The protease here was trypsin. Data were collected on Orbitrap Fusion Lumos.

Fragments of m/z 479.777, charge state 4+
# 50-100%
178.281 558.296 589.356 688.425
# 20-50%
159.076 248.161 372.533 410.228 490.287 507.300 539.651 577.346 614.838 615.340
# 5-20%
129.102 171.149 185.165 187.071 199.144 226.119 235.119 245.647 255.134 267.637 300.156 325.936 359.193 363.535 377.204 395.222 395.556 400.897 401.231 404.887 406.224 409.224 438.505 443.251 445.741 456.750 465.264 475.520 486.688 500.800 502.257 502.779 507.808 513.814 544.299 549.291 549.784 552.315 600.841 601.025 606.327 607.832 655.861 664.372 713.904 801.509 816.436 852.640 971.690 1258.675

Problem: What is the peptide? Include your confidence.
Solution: N[Deamidated]ALPHLKDPQIVVIETK, 98%

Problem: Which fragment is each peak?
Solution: 129.102 y1-H2O; 159.076 a2; 171.149 VV-CO internal; 187.071 b2; 199.144 VV internal; 226.119 PQ internal; 235.119 PH internal; 245.647 y4++; 248.161 y2; 267.637 b5++; 300.156 b3; 359.193 y3-H2O; 372.533 b10+++; 377.204 y3; 410.228 b11+++; 443.251 b12+++; 445.741 b8++; 475.520 prec-NH3++++; 490.287 y4; 507.300 y13+++; 513.814 y9++; 539.651 y14+++; 549.291 b10-H2O++; 549.784 b10-NH3++; 558.296 b10++; 577.346 y15+++; 589.356 y5; 601.025 y16+++; 606.327 b11-NH3++; 614.838 b11++; 615.340 b11++ M+1; 655.861 b12-NH3++; 664.372 b12++; 688.425 y6; 713.904 b13++; 801.509 y7

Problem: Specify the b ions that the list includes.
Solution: b2, b3, b5, b8, b10, b11, b12 and b13.

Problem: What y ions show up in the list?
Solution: y2, y3, y4, y5, y6, y7, y9, y13, y14, y15 and y16.